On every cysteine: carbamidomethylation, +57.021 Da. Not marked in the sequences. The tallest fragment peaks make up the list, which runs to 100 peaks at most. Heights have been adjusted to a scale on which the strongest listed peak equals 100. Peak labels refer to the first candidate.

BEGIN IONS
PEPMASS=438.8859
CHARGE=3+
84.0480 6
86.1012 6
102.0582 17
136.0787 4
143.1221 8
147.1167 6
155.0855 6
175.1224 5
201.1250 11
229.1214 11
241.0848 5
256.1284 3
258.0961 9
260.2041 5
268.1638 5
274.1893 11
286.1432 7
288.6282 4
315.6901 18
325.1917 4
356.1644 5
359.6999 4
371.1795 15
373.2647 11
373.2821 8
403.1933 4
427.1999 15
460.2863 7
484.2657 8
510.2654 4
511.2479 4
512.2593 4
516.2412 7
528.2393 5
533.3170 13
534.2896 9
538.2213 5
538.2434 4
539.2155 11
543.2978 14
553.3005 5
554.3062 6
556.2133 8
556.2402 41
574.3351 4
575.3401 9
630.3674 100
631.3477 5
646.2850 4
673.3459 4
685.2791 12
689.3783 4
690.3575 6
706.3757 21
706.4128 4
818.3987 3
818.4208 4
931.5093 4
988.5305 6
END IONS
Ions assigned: {"373.2821": "y3 +LLK", "533.3170": "y4 +C", "630.3674": "y5 +P", "315.6901": "y5 2+", "256.1284": "b3 +APS", "427.1999": "b5 +GN", "556.2402": "b6 +E", "685.2791": "b7 +E", "538.2213": "b6-H2O", "539.2155": "b6-NH3", "371.1795": "internal-PCL"}
Peptide candidates:
1. APSGNEEPCLLK (confident)
Monoisotopic mass: 1313.6286 Da; Error: +5.6 ppm; Explained intensity: 43%; Protein: Filamin-C (FLNC, Q14315); Location: 1983-1994; Protein's organism: Homo sapiens; Neutral mass: 1313.636 Da

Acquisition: Material from Homo sapiens was analysed. Digested with trypsin. Spectra from TripleTOF 5600.